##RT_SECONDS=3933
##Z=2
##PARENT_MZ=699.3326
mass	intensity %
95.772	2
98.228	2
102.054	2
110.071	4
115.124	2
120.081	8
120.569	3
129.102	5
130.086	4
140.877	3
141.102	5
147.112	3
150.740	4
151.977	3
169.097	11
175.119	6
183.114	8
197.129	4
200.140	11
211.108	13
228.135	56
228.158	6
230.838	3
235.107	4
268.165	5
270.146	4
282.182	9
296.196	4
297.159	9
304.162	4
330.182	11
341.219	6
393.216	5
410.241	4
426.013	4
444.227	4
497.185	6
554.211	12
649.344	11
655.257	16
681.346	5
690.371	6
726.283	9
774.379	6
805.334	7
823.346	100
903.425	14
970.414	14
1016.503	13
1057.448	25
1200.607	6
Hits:
* LNISFPATGC(cys)QK	90%
PTMs: cysteinylation on C10 | Matched intensity: 64% | Order not shown by the fragments: L1-N2, P6-A7, C10-Q11
Annotation:
147.112	y1
497.185	y3
554.211	y4
655.257	y5
823.346	y7
970.414	y8
1057.448	y9
228.135	b2
341.219	b3
129.102	y1-H2O
130.086	y1-NH3
805.334	y7-H2O
211.108	b2-NH3
410.241	b4-H2O
200.140	a2
141.102	internal PA-CO
169.097	internal PA
235.107	internal SF
270.146	internal PAT
120.081	imm. F

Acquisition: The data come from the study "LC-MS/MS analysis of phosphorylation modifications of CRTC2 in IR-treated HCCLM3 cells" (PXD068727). Organism: Homo sapiens. Sample conditions: strain: HCCLM3; material: cells; treatment: ionizing irradiation; extract: CRTC2 pull-down, tryptic digest. The proteins underwent trypsin digestion. Precursors were fragmented using HCD; instrument: Orbitrap Eclipse.